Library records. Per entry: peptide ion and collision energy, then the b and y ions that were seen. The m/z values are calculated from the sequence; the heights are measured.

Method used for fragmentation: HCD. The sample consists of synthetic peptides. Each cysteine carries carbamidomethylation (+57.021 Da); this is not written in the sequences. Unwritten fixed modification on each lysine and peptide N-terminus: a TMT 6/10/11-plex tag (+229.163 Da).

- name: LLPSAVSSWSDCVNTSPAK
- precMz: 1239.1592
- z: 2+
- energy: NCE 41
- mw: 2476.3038
343.254 100.0 = b1
376.276 29.0 = y1
447.313 5.0 = y2
456.338 53.0 = b2
544.366 47.0 = y3
553.391 3.0 = b3
631.398 14.0 = y4
640.423 13.0 = b4
711.460 16.0 = b5
732.445 6.0 = y5
810.529 8.0 = b6
846.488 7.0 = y6
897.561 4.0 = b7
945.557 2.0 = y7
984.593 4.0 = b8
1105.587 2.0 = y8
1372.731 2.0 = b11

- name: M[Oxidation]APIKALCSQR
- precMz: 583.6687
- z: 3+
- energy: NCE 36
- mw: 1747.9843
175.119 70.5 = y1
303.178 4.5 = y2
377.206 15.9 = b1
390.210 9.1 = y3
448.243 13.6 = b2
508.322 18.2 = b5²⁺
543.841 15.9 = b6²⁺
545.295 2.3 = b3
546.313 15.9 = y7²⁺
550.240 11.4 = y4
600.383 18.2 = b7²⁺
651.382 95.5 = y9²⁺
663.324 11.4 = y5
680.398 11.4 = b8²⁺
686.900 100.0 = y10²⁺
723.914 4.5 = b9²⁺
734.361 18.2 = y6
787.944 9.1 = b10²⁺
1091.619 4.5 = y7
1301.756 4.5 = y9
1372.793 13.6 = y10

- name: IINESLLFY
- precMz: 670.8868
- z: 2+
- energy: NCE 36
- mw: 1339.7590
182.081 10.0 = y1
329.150 19.0 = y2
343.254 13.0 = b1
456.338 16.0 = b2
570.381 15.0 = b3
699.424 33.0 = b4
786.456 100.0 = b5
899.540 96.0 = b6
1012.624 31.0 = b7

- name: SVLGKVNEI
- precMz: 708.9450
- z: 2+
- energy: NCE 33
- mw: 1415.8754
317.202 35.0 = b1
416.271 43.0 = b2
472.321 30.0 = b5²⁺
521.855 35.0 = b6²⁺
529.355 30.0 = b3
578.876 45.0 = b7²⁺
586.376 7.0 = b4
643.398 100.0 = b8²⁺
831.514 4.0 = y5
888.535 28.0 = y6
943.634 2.0 = b5
1001.619 24.0 = y7
1042.703 2.0 = b6
1100.688 11.0 = y8

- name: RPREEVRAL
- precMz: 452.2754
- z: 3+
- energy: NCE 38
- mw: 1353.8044
132.102 50.0 = y1
193.639 11.7 = b1²⁺
203.139 24.5 = y2
320.216 83.0 = b3²⁺
359.240 19.2 = y3
384.738 27.7 = b4²⁺
386.271 14.9 = b1
436.751 5.3 = y7²⁺
449.259 59.6 = b5²⁺
458.309 100.0 = y4
483.324 11.7 = b2
485.277 69.1 = y8²⁺
498.793 45.8 = b6²⁺
587.351 43.6 = y5
716.394 57.5 = y6
969.548 8.5 = y8

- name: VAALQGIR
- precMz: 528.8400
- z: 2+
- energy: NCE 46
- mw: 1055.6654
175.119 59.0 = y1
288.203 7.0 = y2
329.206 2.0 = y6²⁺
329.239 30.0 = b1
345.224 9.0 = y3
400.276 48.0 = b2
471.313 100.0 = b3
473.283 5.0 = y4
584.397 38.0 = b4
586.367 4.0 = y5
657.404 7.0 = y6
712.456 14.0 = b5
728.441 20.0 = y7
769.477 11.0 = b6

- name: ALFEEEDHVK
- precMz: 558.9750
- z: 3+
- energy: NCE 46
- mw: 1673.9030
301.207 60.0 = b1
306.705 10.0 = y3²⁺
364.219 2.0 = y4²⁺
376.276 100.0 = y1
414.291 73.0 = b2
475.344 75.0 = y2
561.360 47.0 = b3
600.790 2.0 = b8²⁺
612.403 14.0 = y3
690.402 46.0 = b4
727.430 4.0 = y4
819.445 20.0 = b5
856.473 1.0 = y5
948.488 7.0 = b6
1063.515 19.0 = b7

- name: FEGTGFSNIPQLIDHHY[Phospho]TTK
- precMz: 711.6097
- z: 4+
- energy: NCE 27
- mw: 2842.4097
376.276 2.0 = y1
479.733 1.0 = y5²⁺
548.263 3.0 = y6²⁺
554.613 33.0 = y11³⁺
563.303 3.0 = b3
592.308 9.0 = y12³⁺
605.776 2.0 = y7²⁺
659.333 1.0 = y14³⁺
662.318 4.0 = y8²⁺
664.350 3.0 = b4
718.860 4.0 = y9²⁺
721.372 11.0 = b5
821.401 1.0 = y4
831.416 100.0 = y11²⁺
868.440 6.0 = b6
887.958 2.0 = y12²⁺
944.980 2.0 = y13²⁺
955.472 3.0 = b7
988.496 2.0 = y14²⁺
1069.515 18.0 = b8
1095.519 1.0 = y6
1182.599 7.0 = b9

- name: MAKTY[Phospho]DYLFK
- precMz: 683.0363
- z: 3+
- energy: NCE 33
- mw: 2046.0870
361.211 10.0 = b1
376.276 21.0 = y1
395.257 14.0 = b3²⁺
432.248 6.0 = b2
445.780 8.0 = b4²⁺
523.344 24.0 = y2
567.295 7.0 = b5²⁺
624.809 100.0 = b6²⁺
636.428 11.0 = y3
706.340 18.0 = b7²⁺
762.882 21.0 = b8²⁺
799.492 33.0 = y4
808.430 5.0 = y8²⁺
836.417 7.0 = b9²⁺
843.949 7.0 = y9²⁺
914.518 3.0 = y5

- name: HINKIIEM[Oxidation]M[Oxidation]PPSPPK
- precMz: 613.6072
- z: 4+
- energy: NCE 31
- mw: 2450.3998
237.168 5.9 = y2²⁺
285.694 52.9 = y3²⁺
317.876 5.9 = b4³⁺
355.571 11.8 = b5³⁺
367.229 5.9 = b1
376.276 41.2 = y1
377.737 5.9 = y5²⁺
393.266 8.8 = b6³⁺
426.263 79.4 = y6²⁺
436.280 23.5 = b7³⁺
473.328 55.9 = y2
476.311 11.8 = b4²⁺
480.313 2.9 = b2
485.292 73.5 = b8³⁺
532.853 32.3 = b5²⁺
534.303 35.3 = b9³⁺
570.381 100.0 = y3
589.395 41.2 = b6²⁺
653.916 41.2 = b7²⁺
657.413 26.5 = y4
727.434 79.4 = b8²⁺
754.466 32.3 = y5
800.951 85.3 = b9²⁺
851.519 29.4 = y6
941.520 5.9 = b12²⁺

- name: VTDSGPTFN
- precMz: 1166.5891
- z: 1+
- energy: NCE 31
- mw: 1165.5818
280.129 3.0 = y2
329.239 26.0 = b1
430.286 16.0 = b2
478.230 7.0 = y4
535.251 3.0 = y5
545.313 100.0 = b3
622.283 2.0 = y6
632.345 36.0 = b4
689.367 44.0 = b5
786.419 7.0 = b6
838.358 3.0 = y8
887.467 30.0 = b7
1034.536 29.0 = b8